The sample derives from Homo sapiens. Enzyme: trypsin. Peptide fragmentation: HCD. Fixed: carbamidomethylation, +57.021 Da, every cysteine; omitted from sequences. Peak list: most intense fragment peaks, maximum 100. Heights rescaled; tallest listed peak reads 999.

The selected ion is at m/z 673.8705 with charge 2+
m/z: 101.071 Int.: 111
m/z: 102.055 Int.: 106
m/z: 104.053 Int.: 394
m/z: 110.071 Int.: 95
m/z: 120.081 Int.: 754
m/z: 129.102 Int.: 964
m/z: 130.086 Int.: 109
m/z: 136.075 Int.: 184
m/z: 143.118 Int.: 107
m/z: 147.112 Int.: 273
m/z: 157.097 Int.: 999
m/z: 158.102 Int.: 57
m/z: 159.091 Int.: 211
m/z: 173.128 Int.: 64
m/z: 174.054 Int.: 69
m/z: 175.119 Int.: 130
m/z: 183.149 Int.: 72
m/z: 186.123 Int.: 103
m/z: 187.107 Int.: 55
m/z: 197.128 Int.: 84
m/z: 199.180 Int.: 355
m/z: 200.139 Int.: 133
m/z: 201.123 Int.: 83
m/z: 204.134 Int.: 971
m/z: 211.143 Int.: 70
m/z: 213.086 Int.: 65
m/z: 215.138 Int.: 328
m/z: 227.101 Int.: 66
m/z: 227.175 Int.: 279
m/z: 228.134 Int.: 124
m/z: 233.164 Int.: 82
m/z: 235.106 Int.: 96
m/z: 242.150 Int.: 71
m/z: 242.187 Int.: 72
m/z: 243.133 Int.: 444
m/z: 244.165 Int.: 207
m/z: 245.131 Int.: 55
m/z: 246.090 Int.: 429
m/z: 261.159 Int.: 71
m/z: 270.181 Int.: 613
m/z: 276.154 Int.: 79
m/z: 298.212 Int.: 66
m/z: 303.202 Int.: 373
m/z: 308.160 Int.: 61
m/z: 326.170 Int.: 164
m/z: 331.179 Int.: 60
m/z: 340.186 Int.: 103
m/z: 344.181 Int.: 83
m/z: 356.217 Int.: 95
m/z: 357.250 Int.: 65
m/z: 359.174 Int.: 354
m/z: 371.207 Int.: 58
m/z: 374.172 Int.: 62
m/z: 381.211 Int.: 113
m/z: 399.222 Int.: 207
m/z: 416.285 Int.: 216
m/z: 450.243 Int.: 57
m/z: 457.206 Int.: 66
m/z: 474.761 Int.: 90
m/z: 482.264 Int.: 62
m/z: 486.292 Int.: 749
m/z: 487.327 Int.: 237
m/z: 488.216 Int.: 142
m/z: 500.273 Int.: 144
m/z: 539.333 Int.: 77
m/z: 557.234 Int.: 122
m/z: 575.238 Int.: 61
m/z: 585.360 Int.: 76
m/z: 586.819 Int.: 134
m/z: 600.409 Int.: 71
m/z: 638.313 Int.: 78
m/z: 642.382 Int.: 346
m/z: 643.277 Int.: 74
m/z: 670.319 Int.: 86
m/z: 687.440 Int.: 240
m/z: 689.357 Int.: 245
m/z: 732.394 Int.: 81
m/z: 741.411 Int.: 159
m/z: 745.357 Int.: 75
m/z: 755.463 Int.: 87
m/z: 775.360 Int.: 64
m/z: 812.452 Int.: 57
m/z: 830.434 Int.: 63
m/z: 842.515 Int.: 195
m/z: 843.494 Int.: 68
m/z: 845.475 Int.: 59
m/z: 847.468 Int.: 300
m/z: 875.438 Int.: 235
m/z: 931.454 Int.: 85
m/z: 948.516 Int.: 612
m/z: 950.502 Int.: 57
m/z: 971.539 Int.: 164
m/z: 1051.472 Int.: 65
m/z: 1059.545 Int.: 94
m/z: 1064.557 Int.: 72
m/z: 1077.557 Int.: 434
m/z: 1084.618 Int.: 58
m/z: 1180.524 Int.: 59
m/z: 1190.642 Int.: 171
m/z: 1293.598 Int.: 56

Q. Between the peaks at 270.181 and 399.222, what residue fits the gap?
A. The gap is 129.041, which matches glutamate (E), residue mass 129.043.

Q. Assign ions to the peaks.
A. Imm-E at 102.06; a1 at 129.10; y1-NH3 at 130.09; y1 at 147.11; b1 at 157.10; b1 M+1 at 158.10; internal-SI-CO at 173.13; y2-H2O at 186.12; y2-NH3 at 187.11; internal-SI at 201.12; y2 at 204.13; internal-LE-CO at 215.14; a2 at 242.19; internal-LE at 243.13; b2 at 270.18; internal-IAL at 298.21; y3 at 303.20; internal-LET-H2O at 326.17; internal-LET at 344.18; b3-H2O at 381.21; b3 at 399.22; y4 at 416.29; y9^2 at 474.76; b4-H2O at 482.26; y5 at 487.33; b4 at 500.27; y11-H2O^2 at 586.82; y6 at 600.41; y7 at 687.44; y8-NH3 at 830.43; y8 at 847.47; b8 at 931.45; y9 at 948.52; y10-H2O at 1059.55; y10 at 1077.56; y11 at 1190.64

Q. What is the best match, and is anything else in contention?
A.
- (carb)-LLETCSIALVGK (secure)